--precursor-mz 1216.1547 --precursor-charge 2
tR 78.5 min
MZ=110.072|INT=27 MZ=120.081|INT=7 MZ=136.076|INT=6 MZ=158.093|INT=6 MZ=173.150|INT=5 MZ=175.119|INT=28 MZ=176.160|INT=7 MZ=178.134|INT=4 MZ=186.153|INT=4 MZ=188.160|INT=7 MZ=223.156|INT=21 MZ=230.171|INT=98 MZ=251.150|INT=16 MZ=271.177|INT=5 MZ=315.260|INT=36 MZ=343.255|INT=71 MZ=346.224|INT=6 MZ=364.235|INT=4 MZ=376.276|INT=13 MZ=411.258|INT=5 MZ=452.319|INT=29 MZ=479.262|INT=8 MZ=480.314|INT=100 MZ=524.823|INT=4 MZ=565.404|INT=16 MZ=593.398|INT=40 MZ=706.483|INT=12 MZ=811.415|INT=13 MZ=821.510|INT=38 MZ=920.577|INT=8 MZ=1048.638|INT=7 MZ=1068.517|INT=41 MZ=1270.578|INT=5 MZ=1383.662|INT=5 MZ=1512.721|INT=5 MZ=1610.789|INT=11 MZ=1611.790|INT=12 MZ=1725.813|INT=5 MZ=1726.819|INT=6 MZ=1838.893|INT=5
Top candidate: (+229.16)-LHIIDVQLSDAGEYTC(+57.02)VLR (0.99)
Modifications: a TMT 6/10/11-plex tag on the N-terminus and carbamidomethylation on C16; Chemical formula: C104[13C]4H176N27[15N]O33S; Precursor mass error: +6.9 ppm; Share of listed intensity explained: 91%; Bond coverage: 11 of 18; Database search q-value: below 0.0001; Species: Mus musculus; Observed mass: 2430.295 Da
Fragment annotation: 110.072: imm(H); 136.076: imm(Y); 158.093: y1-NH3; 175.119: y1; 223.156: int. HI-CO; 230.171: tag ion; 251.150: int. HI; 271.177: y2-NH3; 315.260: a1; 343.255: b1; 364.235: int. HII; 452.319: a2; 479.262: int. HIID; 480.314: b2; 565.404: a3; 593.398: b3; 706.483: b4; 811.415: y6; 821.510: b5; 920.577: b6; 1048.638: b7; 1068.517: y9; 1270.578: y11; 1383.662: y12; 1610.789: y14; 1611.790: y14 iso1; 1725.813: y15; 1726.819: y15 iso1; 1838.893: y16

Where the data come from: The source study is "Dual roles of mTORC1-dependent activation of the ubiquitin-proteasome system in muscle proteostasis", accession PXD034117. Sample species: Mus musculus. Conditions of this sample: material: skeletal muscle. Digestion: trypsin. Instrument for these spectra: Q Exactive HF.